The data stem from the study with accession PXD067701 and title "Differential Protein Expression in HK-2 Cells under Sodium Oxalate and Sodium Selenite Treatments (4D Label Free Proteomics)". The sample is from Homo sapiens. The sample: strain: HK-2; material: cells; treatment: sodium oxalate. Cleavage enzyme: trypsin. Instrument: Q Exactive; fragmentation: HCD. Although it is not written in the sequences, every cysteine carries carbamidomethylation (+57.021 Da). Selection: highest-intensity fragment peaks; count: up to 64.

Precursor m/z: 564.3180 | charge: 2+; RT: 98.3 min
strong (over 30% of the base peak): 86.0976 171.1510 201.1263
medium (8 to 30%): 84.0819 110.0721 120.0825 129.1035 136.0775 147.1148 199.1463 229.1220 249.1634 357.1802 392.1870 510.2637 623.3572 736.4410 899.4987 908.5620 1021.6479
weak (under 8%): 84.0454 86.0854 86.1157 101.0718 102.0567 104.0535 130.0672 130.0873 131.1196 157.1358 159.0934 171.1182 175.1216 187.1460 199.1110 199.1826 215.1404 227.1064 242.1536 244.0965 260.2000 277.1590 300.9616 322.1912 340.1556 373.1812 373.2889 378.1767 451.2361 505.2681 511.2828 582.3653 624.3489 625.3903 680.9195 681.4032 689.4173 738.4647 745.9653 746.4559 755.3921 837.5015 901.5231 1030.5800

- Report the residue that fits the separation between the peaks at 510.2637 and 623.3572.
  The gap amounts to 113.0935; the matching residue is leucine or isoleucine (L/I) at residue mass 113.0841.

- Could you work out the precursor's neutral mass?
  Result 1126.621 Da; calc: (m/z − 1.00728) × 2.

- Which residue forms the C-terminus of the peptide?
  Arginine, R.

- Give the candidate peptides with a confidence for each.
  DIYLLSTFR (almost certain)

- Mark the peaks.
  y(1)	175.1216
y(2)	322.1912
y(4)	510.2637
y(5)	623.3572
y(6)	736.4410
y(7)	899.4987
b(2)	229.1220
b(3)	392.1870
b(4)	505.2681
a(2)	201.1263
int IY-28	249.1634
int IY	277.1590
Imm-L/I	86.0976
Imm-F	120.0825
Imm-Y	136.0775

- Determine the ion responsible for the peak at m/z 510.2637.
  The ion observed at m/z 510.2637 is y(4). It represents the last 4 residues (STFR), charge 1+.

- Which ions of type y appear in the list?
  y1, y2, y4, y5, y6 and y7.

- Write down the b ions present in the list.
  b2, b3 and b4.

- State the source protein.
  Thrombospondin-3 (THBS3, P49746), residues 55 to 63.